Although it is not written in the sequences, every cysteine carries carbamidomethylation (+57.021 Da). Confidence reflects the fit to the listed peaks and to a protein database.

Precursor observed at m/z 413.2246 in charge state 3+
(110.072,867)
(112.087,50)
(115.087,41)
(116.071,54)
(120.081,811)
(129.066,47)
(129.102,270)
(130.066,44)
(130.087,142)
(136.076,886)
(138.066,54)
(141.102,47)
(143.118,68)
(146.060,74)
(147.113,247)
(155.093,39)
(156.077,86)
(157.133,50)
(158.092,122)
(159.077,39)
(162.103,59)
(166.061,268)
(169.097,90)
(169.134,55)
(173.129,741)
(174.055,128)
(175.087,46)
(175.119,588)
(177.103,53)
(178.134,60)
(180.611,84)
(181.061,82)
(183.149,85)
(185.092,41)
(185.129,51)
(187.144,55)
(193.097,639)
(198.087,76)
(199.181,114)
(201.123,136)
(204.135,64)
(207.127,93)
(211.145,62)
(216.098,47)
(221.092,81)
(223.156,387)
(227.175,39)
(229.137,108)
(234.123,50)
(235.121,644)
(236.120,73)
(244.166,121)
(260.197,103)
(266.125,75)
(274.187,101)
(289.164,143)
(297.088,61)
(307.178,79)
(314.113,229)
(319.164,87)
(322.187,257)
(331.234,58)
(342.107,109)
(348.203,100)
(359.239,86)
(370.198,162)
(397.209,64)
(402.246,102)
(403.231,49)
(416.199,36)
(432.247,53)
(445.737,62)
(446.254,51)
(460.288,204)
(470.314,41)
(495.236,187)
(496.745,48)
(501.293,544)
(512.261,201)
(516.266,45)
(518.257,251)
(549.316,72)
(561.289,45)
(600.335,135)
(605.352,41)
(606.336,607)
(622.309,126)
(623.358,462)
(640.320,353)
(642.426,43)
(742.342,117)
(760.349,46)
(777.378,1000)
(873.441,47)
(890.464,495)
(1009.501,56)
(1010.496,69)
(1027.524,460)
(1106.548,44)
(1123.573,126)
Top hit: LPHLHQW[Trp->Kynurenin]FR
Match confidence: 0.90
Calculated mass: 1236.6516 Da
Matched intensity: 35%
Bond coverage: 7 of 8
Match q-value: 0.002
Peak annotations:
ion	m/z
y5	777.378
imm H	110.072
imm F	120.081
y1	175.119
y6	890.464
y7	1027.524
y4	640.320
y2	322.187
y3	512.261
y3-NH3	495.236
y4-H2O	622.309
y1-NH3	158.092
b3	348.203
a2	183.149
y7-NH3	1010.496
b2	211.145
y6^2	445.737
imm R-NH3	112.087
y6-NH3	873.441
y5-NH3	760.349
HLHQ internal	516.266

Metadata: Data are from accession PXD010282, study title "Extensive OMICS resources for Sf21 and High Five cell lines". The study's record names Spodoptera frugiperda and Trichoplusia ni. Conditions of this sample: strain: Sf21; material: cells; extract: tryptic peptides, high pH reversed-phase prefractionated; method: MaxQuant Andromeda peak list, HCD FTMS. Cleavage enzyme: trypsin. Fragment m/z values are singly charged equivalents where a charge could be assigned, and as recorded otherwise.